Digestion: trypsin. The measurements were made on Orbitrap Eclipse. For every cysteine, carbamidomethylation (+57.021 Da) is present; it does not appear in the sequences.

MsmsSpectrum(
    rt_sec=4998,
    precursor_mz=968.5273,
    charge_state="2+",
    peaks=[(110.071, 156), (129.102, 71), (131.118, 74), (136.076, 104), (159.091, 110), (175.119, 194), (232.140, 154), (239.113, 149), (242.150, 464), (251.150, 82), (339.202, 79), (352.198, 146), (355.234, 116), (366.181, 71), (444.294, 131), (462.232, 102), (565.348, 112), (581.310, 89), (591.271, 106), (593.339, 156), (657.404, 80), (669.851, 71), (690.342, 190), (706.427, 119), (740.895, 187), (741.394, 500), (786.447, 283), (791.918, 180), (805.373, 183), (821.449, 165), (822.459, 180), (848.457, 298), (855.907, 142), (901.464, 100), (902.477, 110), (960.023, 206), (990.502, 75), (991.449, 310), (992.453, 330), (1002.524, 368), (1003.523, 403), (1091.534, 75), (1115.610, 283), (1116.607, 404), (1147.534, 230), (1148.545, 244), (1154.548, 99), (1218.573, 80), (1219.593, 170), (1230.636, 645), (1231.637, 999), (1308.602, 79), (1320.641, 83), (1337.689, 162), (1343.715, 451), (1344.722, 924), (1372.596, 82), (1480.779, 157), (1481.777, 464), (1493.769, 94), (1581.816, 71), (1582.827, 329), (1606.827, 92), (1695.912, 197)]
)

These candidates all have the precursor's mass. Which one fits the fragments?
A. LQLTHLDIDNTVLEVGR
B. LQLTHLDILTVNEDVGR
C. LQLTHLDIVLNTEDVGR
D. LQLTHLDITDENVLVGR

LQLTHLDITDENVLVGR, candidate D. Number of matched b and y ions: 14 for A, 14 for B, 14 for C and 18 for D.

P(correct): 0.99
Assigned peaks:
* 110.071 = immonium H
* 175.119 = y1
* 232.140 = y2
* 242.150 = b2
* 352.198 = int. LTH
* 355.234 = b3
* 444.294 = y4
* 565.348 = a5
* 593.339 = b5
* 657.404 = y6
* 706.427 = b6
* 740.895 = y13++
* 786.447 = y7
* 821.449 = b7
* 901.464 = y8
* 960.023 = parent-NH3++
* 1002.524 = y9
* 1003.523 = y9 13C
* 1115.610 = y10
* 1230.636 = y11
* 1343.715 = y12
* 1480.779 = y13
* 1581.816 = y14